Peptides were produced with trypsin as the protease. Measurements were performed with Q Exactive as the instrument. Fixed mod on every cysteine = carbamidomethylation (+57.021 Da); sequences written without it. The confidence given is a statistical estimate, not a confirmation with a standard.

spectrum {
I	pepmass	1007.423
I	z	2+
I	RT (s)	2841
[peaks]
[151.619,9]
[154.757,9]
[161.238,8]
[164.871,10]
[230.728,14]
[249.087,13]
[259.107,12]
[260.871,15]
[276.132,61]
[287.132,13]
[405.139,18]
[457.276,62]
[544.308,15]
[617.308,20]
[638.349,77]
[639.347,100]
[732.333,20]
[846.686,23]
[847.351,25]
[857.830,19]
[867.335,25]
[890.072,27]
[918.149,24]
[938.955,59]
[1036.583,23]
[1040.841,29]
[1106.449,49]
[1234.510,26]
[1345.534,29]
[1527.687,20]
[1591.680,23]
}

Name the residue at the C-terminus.
Lysine, written K.

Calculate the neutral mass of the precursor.
2012.831 Da, which is the difference m/z − 1.00728 multiplied by 2.

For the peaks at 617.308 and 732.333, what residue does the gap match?
The spacing comes out at 115.025. That corresponds to aspartate (D), residue mass 115.027.

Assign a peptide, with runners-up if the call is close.
FQM[+15.9949]TQQQVCDDCPNVK (99%)

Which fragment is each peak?
259.107 b2-NH3, 276.132 b2, 457.276 y4, 617.308 y5, 732.333 y6, 847.351 y7, 1106.449 y9, 1234.510 y10, 1345.534 y11-NH3, 1591.680 y13

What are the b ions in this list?
b2.

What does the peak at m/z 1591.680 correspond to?
At m/z 1591.680 the ion is y13, which denotes the last 13 residues (TQQQVCDDCPNVK), charge 1+.

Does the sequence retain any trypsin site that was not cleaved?
Missed cleavages: none.

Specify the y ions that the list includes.
y4, y5, y6, y7, y9, y10 and y13.